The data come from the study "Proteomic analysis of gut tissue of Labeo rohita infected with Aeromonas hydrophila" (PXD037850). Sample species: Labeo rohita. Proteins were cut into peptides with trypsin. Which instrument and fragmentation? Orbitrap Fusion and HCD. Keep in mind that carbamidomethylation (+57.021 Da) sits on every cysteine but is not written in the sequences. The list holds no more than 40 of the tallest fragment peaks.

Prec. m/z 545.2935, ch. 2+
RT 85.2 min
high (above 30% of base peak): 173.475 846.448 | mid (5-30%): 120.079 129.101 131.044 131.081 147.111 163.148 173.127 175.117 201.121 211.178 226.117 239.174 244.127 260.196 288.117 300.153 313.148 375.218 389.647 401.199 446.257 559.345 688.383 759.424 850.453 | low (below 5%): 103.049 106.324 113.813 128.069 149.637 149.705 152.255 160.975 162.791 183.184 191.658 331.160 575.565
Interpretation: [Carbamyl]-SLSAELADLK
Estimated probability: 85%
Modifications: carbamylation on the N-terminus; Formula: C46H80N12O18; Matched intensity: 59%; Backbone bonds with an ion: 9 of 9; Precursor neutral mass: 1088.572 Da; Residues whose order the peaks leave open: none
Labelled peaks: 103.049 (a1), 129.101 (y1-H2O), 131.044 (b1), 147.111 (y1), 173.127 (internal LS-CO), 201.121 (internal LS), 226.117 (b2-H2O), 244.127 (b2), 260.196 (y2), 288.117 (internal SAE), 300.153 (internal LAD), 313.148 (b3-H2O), 331.160 (b3), 375.218 (y3), 401.199 (internal LSAE), 446.257 (y4), 559.345 (y5), 688.383 (y6), 759.424 (y7), 846.448 (y8)